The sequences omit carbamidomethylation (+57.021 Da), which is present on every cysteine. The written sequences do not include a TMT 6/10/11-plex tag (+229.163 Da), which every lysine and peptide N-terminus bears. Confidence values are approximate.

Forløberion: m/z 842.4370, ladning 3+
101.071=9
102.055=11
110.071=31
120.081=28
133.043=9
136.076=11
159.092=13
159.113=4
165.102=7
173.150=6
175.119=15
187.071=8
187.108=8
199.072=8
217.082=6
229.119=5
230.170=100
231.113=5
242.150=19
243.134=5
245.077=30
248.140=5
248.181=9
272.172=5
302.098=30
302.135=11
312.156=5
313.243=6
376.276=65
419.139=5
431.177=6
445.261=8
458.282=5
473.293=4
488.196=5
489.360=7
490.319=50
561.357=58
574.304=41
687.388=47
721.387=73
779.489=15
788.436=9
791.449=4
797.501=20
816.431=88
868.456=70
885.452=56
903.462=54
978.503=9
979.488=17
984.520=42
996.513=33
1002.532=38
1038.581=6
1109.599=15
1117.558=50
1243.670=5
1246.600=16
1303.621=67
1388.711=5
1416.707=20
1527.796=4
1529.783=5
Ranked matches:
1. SQELESVDEGLLQFCANK [99%]
Chemical formula: C103[13C]8H179N25[15N]2O37S
Calculated mass: 2524.2885 Da
Precursor error: +0.3 ppm
Share of listed intensity explained: 85%
Bond coverage: 16 of 17
Protein: Rab3 GTPase-activating protein non-catalytic subunit (RAB3GAP2, Q9H2M9)
Precursor neutral mass: 2524.289 Da
Assignments:
| m/z | ion |
|---|---|
| 101.071 | imm. Q |
| 102.055 | imm. E |
| 120.081 | imm. F |
| 133.043 | imm. C(cam) |
| 159.113 | internal SV-CO |
| 187.071 | internal EG |
| 187.108 | internal SV |
| 199.072 | internal ES-H2O |
| 217.082 | internal ES |
| 230.170 | intact tag |
| 242.150 | internal LQ |
| 243.134 | internal EL |
| 245.077 | internal DE |
| 302.098 | internal DEG |
| 302.135 | internal SVD |
| 376.276 | y1+ |
| 431.177 | internal ESVD |
| 445.261 | b2+ |
| 473.293 | y2-NH3+ |
| 490.319 | y2+ |
| 561.357 | y3+ |
| 574.304 | b3+ |
| 687.388 | b4+ |
| 721.387 | y4+ |
| 788.436 | a5+ |
| 816.431 | b5+ |
| 868.456 | y5+ |
| 885.452 | b6-H2O+ |
| 903.462 | b6+ |
| 979.488 | y6-NH3+ |
| 984.520 | b7-H2O+ |
| 996.513 | y6+ |
| 1002.532 | b7+ |
| 1109.599 | y7+ |
| 1117.558 | b8+ |
| 1246.600 | b9+ |
| 1303.621 | b10+ |
| 1388.711 | a11+ |
| 1416.707 | b11+ |
| 1529.783 | b12+ |

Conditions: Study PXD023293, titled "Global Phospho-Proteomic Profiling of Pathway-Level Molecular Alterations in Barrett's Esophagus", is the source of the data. Origin (species): Homo sapiens. Sample details: material: esophageal biopsy; multiplexed: Barrett's esophagus, paired adjacent normal and non-Barrett's control biopsies. Enzyme used for proteolysis: trypsin. For these measurements the instrument was Q Exactive HF-X. The peak lists were processed by MaxQuant, which moves fragments of known charge to their 1+ m/z.